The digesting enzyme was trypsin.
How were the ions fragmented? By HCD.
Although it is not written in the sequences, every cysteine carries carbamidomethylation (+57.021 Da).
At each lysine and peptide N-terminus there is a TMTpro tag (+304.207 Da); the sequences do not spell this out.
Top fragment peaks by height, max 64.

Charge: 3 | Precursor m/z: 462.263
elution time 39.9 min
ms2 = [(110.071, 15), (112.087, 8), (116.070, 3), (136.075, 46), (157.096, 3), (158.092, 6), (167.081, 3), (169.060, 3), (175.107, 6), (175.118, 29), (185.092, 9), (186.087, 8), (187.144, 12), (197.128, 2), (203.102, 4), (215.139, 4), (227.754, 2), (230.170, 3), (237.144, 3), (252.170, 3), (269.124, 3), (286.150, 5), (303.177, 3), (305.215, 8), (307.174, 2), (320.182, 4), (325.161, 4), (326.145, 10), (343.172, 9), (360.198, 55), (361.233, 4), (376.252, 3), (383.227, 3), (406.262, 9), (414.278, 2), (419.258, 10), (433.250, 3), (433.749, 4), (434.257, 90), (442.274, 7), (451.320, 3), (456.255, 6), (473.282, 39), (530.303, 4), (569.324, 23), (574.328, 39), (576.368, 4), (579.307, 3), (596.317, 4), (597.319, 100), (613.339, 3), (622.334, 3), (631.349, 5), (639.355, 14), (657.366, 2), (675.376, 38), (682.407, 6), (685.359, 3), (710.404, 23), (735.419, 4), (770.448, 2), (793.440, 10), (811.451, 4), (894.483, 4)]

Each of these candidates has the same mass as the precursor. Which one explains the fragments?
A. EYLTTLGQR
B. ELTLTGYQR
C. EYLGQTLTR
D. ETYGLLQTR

The answer is A.

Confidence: 0.99
Ion assignments: b2 at 597.319, b1 at 434.257, y3 at 360.198, immonium Y at 136.075, y4 at 473.282, y5 at 574.328, y6 at 675.376, y1 at 175.118, b3 at 710.404, a2 at 569.324, internal LT-CO at 187.144, b4-H2O at 793.440, y3-NH3 at 343.172, a1 at 406.262, internal TT-H2O at 185.092, tag ion at 305.215, internal GQ at 186.087, immonium R-NH3 at 112.087, a3 at 682.407, internal TT-CO at 175.107, y1-NH3 at 158.092, p-H2O^3 at 456.255, y2-NH3 at 286.150, b4 at 811.451, b5-H2O at 894.483, internal LT at 215.139, internal TT at 203.102, y2 at 303.177, y4^2 at 237.144, b2-H2O at 579.307, internal LT-H2O at 197.128, y7-H2O at 770.448, y6-H2O at 657.366